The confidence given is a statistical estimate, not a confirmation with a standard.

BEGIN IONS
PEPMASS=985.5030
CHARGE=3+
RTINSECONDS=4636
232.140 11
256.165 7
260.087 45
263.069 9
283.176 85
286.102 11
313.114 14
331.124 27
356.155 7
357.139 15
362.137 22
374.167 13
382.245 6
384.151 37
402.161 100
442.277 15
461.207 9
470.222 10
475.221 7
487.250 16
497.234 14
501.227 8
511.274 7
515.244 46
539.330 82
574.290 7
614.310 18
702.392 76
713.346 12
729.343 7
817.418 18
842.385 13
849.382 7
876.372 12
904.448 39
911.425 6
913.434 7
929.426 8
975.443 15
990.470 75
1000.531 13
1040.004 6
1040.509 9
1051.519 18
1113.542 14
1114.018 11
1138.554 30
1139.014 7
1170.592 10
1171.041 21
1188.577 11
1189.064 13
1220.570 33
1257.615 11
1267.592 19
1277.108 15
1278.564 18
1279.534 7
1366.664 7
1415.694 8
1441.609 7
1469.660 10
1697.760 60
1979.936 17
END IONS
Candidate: GLGSELKDSIPVTELSASGPFESHDLLR
Conf.: 60%
Alternative assignments: other 40%
Measured neutral mass: 2953.487 Da
Interpreted peaks:
1170.592 y_10+
1257.615 y_11+
1415.694 y_13+
1000.531 b_10+
Further peaks fit a co-eluting peptide: SGDAAIVDM[Oxidation]VPGKPMCVESFSDYPPLGR, charge 3, m/z 985.46; its peaks: y_2+ 232.140, b_3+ 260.087, b_4+ 331.124, b_5+ 402.161, y_4+ 442.277, b_6+ 515.244, y_5+ 539.330, b_7+ 614.310, y_6+ 702.392, b_8+ 729.343, y_7+ 817.418, b_9+ 876.372, y_8+ 904.448, b_10+ 975.443, y_9+ 1051.519, y_10+ 1138.554, y_11+ 1267.592, y_12+ 1366.664, y_15+ 1697.760, y_18+ 1979.936

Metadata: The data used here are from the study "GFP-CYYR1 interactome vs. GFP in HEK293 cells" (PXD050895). The sample comes from Homo sapiens. Conditions of this sample: strain: HEK293; material: cell lysate; extract: GFP-Trap affinity pull-down. The protein sample was treated with trypsin for digestion. Instrument: Q Exactive HF-X; fragmentation: HCD.